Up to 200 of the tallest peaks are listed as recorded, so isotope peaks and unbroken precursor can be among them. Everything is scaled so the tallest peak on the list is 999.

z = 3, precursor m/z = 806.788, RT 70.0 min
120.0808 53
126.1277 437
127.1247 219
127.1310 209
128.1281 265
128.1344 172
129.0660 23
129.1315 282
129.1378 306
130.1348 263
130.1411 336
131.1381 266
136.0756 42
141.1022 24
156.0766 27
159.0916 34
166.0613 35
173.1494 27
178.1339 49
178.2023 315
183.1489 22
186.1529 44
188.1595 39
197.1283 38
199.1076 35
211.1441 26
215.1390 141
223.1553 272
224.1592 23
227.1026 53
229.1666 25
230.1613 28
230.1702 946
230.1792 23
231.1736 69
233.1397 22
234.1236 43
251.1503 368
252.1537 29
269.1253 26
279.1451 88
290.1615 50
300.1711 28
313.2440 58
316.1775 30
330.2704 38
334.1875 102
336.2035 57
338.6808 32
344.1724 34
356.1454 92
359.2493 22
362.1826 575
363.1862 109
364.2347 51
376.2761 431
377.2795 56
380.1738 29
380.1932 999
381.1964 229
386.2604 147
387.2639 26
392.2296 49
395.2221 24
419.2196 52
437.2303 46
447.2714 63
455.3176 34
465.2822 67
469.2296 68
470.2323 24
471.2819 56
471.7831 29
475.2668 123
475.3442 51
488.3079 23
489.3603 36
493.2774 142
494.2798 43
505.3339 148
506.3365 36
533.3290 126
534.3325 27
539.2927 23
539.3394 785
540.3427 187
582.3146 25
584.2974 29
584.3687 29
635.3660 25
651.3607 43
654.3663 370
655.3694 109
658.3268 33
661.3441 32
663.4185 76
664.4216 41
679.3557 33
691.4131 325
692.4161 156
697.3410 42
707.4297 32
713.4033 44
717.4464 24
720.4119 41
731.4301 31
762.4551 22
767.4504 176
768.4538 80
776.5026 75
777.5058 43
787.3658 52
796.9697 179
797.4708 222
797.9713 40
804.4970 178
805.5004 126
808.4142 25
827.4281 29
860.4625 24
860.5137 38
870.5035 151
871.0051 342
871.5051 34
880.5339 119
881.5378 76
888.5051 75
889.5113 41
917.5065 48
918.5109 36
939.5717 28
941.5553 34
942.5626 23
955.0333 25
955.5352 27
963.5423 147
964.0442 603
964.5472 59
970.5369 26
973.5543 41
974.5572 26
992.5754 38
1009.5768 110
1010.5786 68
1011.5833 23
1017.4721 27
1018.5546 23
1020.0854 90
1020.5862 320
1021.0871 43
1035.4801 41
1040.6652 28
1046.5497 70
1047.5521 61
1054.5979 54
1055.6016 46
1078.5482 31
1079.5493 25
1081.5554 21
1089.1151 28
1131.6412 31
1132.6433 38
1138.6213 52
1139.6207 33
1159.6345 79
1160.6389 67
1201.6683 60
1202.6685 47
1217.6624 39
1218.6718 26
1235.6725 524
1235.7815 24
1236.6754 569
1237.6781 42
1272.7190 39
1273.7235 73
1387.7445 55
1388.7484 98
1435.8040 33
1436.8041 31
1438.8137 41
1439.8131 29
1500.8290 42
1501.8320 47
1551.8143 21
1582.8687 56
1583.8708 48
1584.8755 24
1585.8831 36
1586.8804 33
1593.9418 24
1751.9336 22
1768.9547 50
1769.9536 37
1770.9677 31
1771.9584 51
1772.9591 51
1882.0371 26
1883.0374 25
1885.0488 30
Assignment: EIHLWFK[+229.1629]PEELIDYK[+229.1629]
Posterior probability: 0.99
Modifications: a TMT 6/10/11-plex tag on K7 and a TMT 6/10/11-plex tag on K15; Molecular formula: C111[13C]8H178N22[15N]2O29; Calculated monoisotopic mass: 2417.3401 Da; Bonds covered: 12 of 14; Measured neutral mass: 2417.342 Da
Fragment annotation: y1 at 376.2761; y2 at 539.3394; y3 at 654.3663; y4 at 767.4504; y5 at 880.5339; y6 at 1009.5768; y7 at 1138.6213; y8 at 1235.6725; y9++ at 796.9697; y10++ at 870.5035; y11++ at 963.5423; y12++ at 1020.0854; b3 at 380.1932; b4 at 493.2774; b5 at 679.3557; y1-NH3 at 359.2493; y8-H2O at 1217.6624; y11-NH3++ at 955.0333; b3-H2O at 362.1826; b4-H2O at 475.2668; b5-H2O at 661.3441; b6-H2O at 808.4142; a2 at 215.1390; a4 at 465.2822; a5 at 651.3607; int(PEE) at 356.1454; int(IHL) at 364.2347; int(HLW) at 437.2303; int(PEEL) at 469.2296; int(PEELI) at 582.3146; int(HLWF) at 584.2974; int(WFK[+229.1629]) at 691.4131; int(PEELID) at 697.3410; int(K[+229.1629]PEE) at 713.4033; int(FK[+229.1629]PE) at 731.4301; int(LWFK[+229.1629]) at 804.4970; imm(F) at 120.0808; imm(Y) at 136.0756; imm(W) at 159.0916; tag ion at 230.1702; reporter at 126.1277; reporter at 127.1247; reporter at 127.1310; reporter at 128.1281; reporter at 128.1344; reporter at 129.1315; reporter at 129.1378; reporter at 130.1348; reporter at 130.1411; reporter at 131.1381; tag ion isotope at 231.1736; b3-H2O isotope at 363.1862; y1 isotope at 377.2795; b3 isotope at 381.1964; int(PEEL) isotope at 470.2323; b4 isotope at 494.2798; y2 isotope at 540.3427; y3 isotope at 655.3694; int(WFK[+229.1629]) isotope at 692.4161; y4 isotope at 768.4538; y9++ isotope at 797.4708; y9++ 2nd isotope at 797.9713; int(LWFK[+229.1629]) isotope at 805.5004; y5 isotope at 881.5378; y11-NH3++ isotope at 955.5352; y6 isotope at 1010.5786; y6 2nd isotope at 1011.5833; y7 isotope at 1139.6207; y8-H2O isotope at 1218.6718; y8 isotope at 1236.6754; y8 2nd isotope at 1237.6781

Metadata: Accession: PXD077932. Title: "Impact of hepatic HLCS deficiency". Source species: Mus musculus. The sample: run type: fraction series; material: liver; genotype: Hlcs floxed; time: 24 h fasted; tmt mix: eGFP-injected control and iCre-injected Hlcs liver knockout; fraction: 6. Protein cleavage by trypsin. Fragmentation by HCD; spectra measured on Orbitrap Fusion Lumos.